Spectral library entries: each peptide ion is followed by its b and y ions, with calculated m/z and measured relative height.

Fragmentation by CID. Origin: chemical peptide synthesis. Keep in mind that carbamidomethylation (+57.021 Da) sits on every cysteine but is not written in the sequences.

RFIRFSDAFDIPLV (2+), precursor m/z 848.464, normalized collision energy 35
304.177 ... 1 = b2,
328.223 ... 5 = y3,
417.261 ... 1 = b3,
441.307 ... 7 = y4,
461.748 ... 8 = b7²⁺,
497.267 ... 1 = b8²⁺,
556.334 ... 2 = y5,
570.801 ... 2 = b9²⁺,
573.362 ... 1 = b4,
628.315 ... 100 = b10²⁺,
640.338 ... 1 = y11²⁺,
684.857 ... 13 = b11²⁺,
703.403 ... 2 = y6,
720.430 ... 1 = b5,
733.383 ... 3 = b12²⁺,
774.440 ... 3 = y7,
789.925 ... 7 = b13²⁺,
807.462 ... 1 = b6,
889.467 ... 1 = y8,
922.489 ... 9 = b7,
976.499 ... 1 = y9,
993.526 ... 1 = b8,
1123.567 ... 1 = y10,
1140.595 ... 1 = b9,
1255.622 ... 11 = b10,
1368.706 ... 2 = b11,
1392.752 ... 1 = y12,
1539.821 ... 1 = y13

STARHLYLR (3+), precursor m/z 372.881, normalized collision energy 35
175.119 ... 10 = y1,
189.087 ... 9 = b2,
208.616 ... 1 = b4²⁺,
226.137 ... 1 = y3²⁺,
260.124 ... 1 = b3,
277.146 ... 27 = b5²⁺,
282.679 ... 19 = y4²⁺,
288.203 ... 22 = y2,
333.688 ... 24 = b6²⁺,
351.208 ... 9 = y5²⁺,
415.219 ... 7 = b7²⁺,
416.225 ... 6 = b4,
429.259 ... 7 = y6²⁺,
451.266 ... 56 = y3,
464.777 ... 100 = y7²⁺,
471.761 ... 3 = b8²⁺,
515.301 ... 31 = y8²⁺,
553.284 ... 34 = b5,
564.350 ... 20 = y4,
666.368 ... 1 = b6,
701.409 ... 1 = y5,
829.432 ... 1 = b7,
942.516 ... 1 = b8

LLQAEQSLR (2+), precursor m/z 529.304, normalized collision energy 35
227.175 ... 26 = b2,
355.234 ... 23 = b3,
375.235 ... 26 = y3,
416.220 ... 100 = y7²⁺,
426.271 ... 12 = b4,
472.762 ... 20 = y8²⁺,
503.294 ... 27 = y4,
555.314 ... 11 = b5,
632.336 ... 37 = y5,
683.372 ... 10 = b6,
703.373 ... 87 = y6,
770.404 ... 5 = b7,
831.432 ... 85 = y7,
883.488 ... 6 = b8,
944.516 ... 2 = y8

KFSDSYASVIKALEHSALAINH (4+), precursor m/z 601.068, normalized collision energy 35
182.105 ... 1 = b3²⁺,
192.106 ... 1 = y3²⁺,
270.120 ... 8 = y2,
276.171 ... 3 = b2,
283.134 ... 2 = b5²⁺,
284.166 ... 5 = y5²⁺,
288.156 ... 1 = y8³⁺,
331.170 ... 2 = y9³⁺,
363.201 ... 3 = y7²⁺,
363.203 ... 3 = b3,
364.666 ... 1 = b6²⁺,
383.204 ... 9 = y3,
400.185 ... 4 = b7²⁺,
409.552 ... 5 = b11³⁺,
431.730 ... 6 = y8²⁺,
433.231 ... 3 = b12³⁺,
435.242 ... 4 = y12³⁺,
443.701 ... 8 = b8²⁺,
454.241 ... 22 = y4,
470.926 ... 5 = b13³⁺,
472.937 ... 11 = y13³⁺,
478.230 ... 17 = b4,
493.235 ... 8 = b9²⁺,
496.251 ... 7 = y9²⁺,
549.777 ... 14 = b10²⁺,
558.649 ... 16 = y16³⁺,
559.626 ... 30 = b15³⁺,
565.262 ... 33 = b5,
567.325 ... 34 = y5,
588.312 ... 51 = y11²⁺,
588.637 ... 51 = b16³⁺,
612.316 ... 11 = b17³⁺,
638.362 ... 26 = y6,
642.014 ... 29 = y18³⁺,
650.011 ... 18 = b18³⁺,
652.359 ... 20 = y12²⁺,
673.690 ... 20 = b19³⁺,
680.357 ... 12 = y19³⁺,
705.885 ... 17 = b13²⁺,
709.367 ... 57 = y20³⁺,
711.384 ... 20 = b20³⁺,
725.394 ... 30 = y7,
728.325 ... 14 = b6,
749.399 ... 23 = b21³⁺,
758.390 ... 100 = y21³⁺,
758.436 ... 100 = y14²⁺,
770.406 ... 24 = b14²⁺,
799.362 ... 13 = b7,
801.952 ... 18 = y15²⁺,
837.470 ... 18 = y16²⁺,
838.936 ... 17 = b15²⁺,
862.453 ... 6 = y8,
882.452 ... 3 = b16²⁺,
886.394 ... 13 = b8,
917.970 ... 6 = b17²⁺,
919.002 ... 6 = y17²⁺,
962.518 ... 4 = y18²⁺,
974.512 ... 5 = b18²⁺,
985.463 ... 16 = b9,
991.496 ... 1 = y9,
1010.031 ... 6 = b19²⁺,
1020.031 ... 3 = y19²⁺,
1063.547 ... 2 = y20²⁺,
1066.573 ... 3 = b20²⁺,
1098.547 ... 8 = b10,
1104.580 ... 1 = y10,
1175.617 ... 1 = y11,
1226.642 ... 1 = b11,
1303.712 ... 1 = y12,
1416.796 ... 1 = y13

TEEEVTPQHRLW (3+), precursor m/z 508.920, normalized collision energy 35
205.097 ... 1 = y1,
231.098 ... 12 = b2,
306.174 ... 1 = y4²⁺,
318.181 ... 1 = y2,
360.140 ... 2 = b3,
370.204 ... 1 = y5²⁺,
418.730 ... 6 = y6²⁺,
469.254 ... 8 = y7²⁺,
474.282 ... 1 = y3,
489.183 ... 2 = b4,
518.788 ... 2 = y8²⁺,
526.238 ... 1 = b9²⁺,
583.309 ... 11 = y9²⁺,
588.251 ... 1 = b5,
604.289 ... 1 = b10²⁺,
611.341 ... 2 = y4,
647.831 ... 100 = y10²⁺,
660.831 ... 1 = b11²⁺,
689.299 ... 1 = b6,
712.352 ... 3 = y11²⁺,
739.400 ... 1 = y5,
786.352 ... 1 = b7,
836.453 ... 2 = y6,
914.410 ... 1 = b8,
937.500 ... 1 = y7,
1036.569 ... 1 = y8

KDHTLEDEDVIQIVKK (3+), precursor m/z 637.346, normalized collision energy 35
191.098 ... 1 = b3²⁺,
241.622 ... 1 = b4²⁺,
244.129 ... 7 = b2,
244.184 ... 7 = y4²⁺,
275.208 ... 10 = y2,
298.164 ... 1 = b5²⁺,
308.213 ... 2 = y5²⁺,
362.685 ... 6 = b6²⁺,
364.755 ... 10 = y6²⁺,
374.276 ... 9 = y3,
381.188 ... 5 = b3,
414.289 ... 19 = y7²⁺,
420.198 ... 9 = b7²⁺,
471.803 ... 11 = y8²⁺,
482.236 ... 2 = b4,
484.720 ... 6 = b8²⁺,
487.360 ... 19 = y4,
536.324 ... 14 = y9²⁺,
542.233 ... 24 = b9²⁺,
591.767 ... 22 = b10²⁺,
593.838 ... 8 = y10²⁺,
595.320 ... 29 = b5,
615.419 ... 41 = y5,
648.309 ... 10 = b11²⁺,
658.359 ... 9 = y11²⁺,
712.339 ... 28 = b12²⁺,
714.901 ... 17 = y12²⁺,
724.362 ... 8 = b6,
728.503 ... 55 = y6,
765.425 ... 35 = y13²⁺,
768.881 ... 26 = b13²⁺,
818.415 ... 48 = b14²⁺,
827.571 ... 16 = y7,
833.954 ... 94 = y14²⁺,
839.389 ... 12 = b7,
882.462 ... 30 = b15²⁺,
891.468 ... 100 = y15²⁺,
942.598 ... 12 = y8,
968.432 ... 5 = b8,
1071.641 ... 4 = y9,
1083.459 ... 14 = b9,
1182.527 ... 11 = b10,
1186.668 ... 2 = y10,
1295.611 ... 4 = b11,
1315.710 ... 2 = y11,
1423.670 ... 1 = b12,
1428.794 ... 1 = y12,
1529.842 ... 1 = y13,
1536.754 ... 1 = b13,
1635.822 ... 1 = b14